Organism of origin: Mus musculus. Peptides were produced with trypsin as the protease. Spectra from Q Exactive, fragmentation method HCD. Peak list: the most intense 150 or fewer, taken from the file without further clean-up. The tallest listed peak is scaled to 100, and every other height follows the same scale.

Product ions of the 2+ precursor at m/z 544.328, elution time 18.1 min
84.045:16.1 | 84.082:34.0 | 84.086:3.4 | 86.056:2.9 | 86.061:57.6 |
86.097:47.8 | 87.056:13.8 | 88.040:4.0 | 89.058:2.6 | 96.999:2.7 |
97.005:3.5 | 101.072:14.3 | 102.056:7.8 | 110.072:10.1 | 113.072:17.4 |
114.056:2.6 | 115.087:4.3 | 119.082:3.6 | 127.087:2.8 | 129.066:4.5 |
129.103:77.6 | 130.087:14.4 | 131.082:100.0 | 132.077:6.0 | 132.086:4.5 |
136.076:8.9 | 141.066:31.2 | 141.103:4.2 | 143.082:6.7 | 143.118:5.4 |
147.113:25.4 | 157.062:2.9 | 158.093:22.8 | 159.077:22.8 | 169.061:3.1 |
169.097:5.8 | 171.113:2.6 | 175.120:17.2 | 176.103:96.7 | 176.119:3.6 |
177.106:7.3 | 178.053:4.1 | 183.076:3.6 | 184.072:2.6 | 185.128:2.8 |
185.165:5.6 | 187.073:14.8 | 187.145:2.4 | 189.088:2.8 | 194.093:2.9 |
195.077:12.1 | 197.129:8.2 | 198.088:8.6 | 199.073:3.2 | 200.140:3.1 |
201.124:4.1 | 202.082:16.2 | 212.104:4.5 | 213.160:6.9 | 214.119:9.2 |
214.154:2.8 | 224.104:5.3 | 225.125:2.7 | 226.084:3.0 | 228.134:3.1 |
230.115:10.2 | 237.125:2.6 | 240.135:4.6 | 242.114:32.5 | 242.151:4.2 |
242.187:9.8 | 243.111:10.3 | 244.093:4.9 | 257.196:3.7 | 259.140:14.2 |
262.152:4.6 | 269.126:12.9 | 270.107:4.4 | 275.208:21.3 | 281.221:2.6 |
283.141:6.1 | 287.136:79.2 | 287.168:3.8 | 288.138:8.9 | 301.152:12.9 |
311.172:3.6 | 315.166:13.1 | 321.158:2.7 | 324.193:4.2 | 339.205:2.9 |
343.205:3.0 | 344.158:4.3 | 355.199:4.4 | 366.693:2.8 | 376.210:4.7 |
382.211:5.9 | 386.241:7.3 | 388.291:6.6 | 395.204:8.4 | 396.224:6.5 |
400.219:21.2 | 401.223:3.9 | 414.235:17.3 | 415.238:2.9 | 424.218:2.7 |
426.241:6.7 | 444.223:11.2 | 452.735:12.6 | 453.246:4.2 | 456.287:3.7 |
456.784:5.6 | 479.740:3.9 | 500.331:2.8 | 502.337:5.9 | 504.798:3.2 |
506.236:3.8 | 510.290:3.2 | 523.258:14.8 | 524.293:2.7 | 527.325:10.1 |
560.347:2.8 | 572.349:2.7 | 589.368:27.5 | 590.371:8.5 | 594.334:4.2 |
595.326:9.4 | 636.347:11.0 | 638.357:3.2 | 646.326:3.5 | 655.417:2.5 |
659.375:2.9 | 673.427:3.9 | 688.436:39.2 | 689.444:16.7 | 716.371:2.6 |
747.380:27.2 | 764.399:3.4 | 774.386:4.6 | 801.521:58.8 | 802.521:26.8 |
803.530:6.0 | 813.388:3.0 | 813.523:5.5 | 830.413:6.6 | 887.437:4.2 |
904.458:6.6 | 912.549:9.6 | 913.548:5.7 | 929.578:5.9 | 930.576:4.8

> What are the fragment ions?
y1 +K = 147.113, y2 +K = 275.208, y3 +L = 388.291, y4 +N = 502.337, y5 +S = 589.368, y6 +V = 688.436, y7 +L = 801.521, y8 +Q = 929.578, b1 +[Carbamidomethyl]-T = 159.077, b2 +Q = 287.136, b3 +L = 400.219, y1-H2O = 129.103, y1-NH3 = 130.087, y2-H2O = 257.196, y8-NH3 = 912.549, y8-H2O²⁺ = 456.287, y8-NH3²⁺ = 456.784, b2-H2O = 269.126, b2-NH3 = 270.107, b3-H2O = 382.211, a1 = 131.082, a2 = 259.140, int(VSN-H2O) = 283.141, int(VSN) = 301.152, int(SNL) = 315.166, int(LVSN) = 414.235, imm. Q-NH3 = 84.045, imm. K-NH3 = 84.082, imm. L/I = 86.097, imm. N = 87.056, imm. Q = 101.072, a1+i = 132.086, b2+i = 288.138, b3+i = 401.223, int(LVSN)+i = 415.238, y5+i = 590.371, y6+i = 689.444, y7+i = 802.521, y7+2i = 803.530, y8-NH3+i = 913.548, y8+i = 930.576

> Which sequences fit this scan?
[Carbamidomethyl]-TQLVSNLKK
Conf.: 0.85

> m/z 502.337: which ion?
At m/z 502.337 the ion is y4, which denotes the last 4 residues (NLKK), charge 1+.